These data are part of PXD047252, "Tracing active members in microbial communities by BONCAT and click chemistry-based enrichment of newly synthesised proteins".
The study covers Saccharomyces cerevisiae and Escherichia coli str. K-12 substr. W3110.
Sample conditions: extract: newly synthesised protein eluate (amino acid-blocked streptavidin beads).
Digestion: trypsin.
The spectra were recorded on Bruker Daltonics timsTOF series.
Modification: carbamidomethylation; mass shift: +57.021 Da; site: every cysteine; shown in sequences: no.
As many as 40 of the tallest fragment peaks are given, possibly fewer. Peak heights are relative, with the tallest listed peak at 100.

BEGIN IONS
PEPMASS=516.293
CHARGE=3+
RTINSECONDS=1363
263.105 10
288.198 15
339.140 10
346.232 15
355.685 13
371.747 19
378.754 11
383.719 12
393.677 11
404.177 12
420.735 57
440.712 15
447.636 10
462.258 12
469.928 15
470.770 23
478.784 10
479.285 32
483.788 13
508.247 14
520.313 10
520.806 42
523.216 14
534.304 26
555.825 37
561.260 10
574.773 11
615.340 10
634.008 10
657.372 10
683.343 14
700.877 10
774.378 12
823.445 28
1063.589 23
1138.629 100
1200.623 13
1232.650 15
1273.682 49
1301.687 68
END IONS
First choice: GRILREDVQAYVK (confidence 90%)
Modifications: none; Elemental formula: C68H115N21O20; Calculated monoisotopic mass: 1545.8627 Da; Explained intensity: 34%; Protein's organism: Escherichia coli; Residues whose order the peaks leave open: G1-D7, V8-Q9
Ions assigned:
m/z 420.735: b7++
m/z 534.304: b9++
m/z 1138.629: b10
m/z 1301.687: b11
m/z 700.877: b12++
m/z 823.445: b7-NH3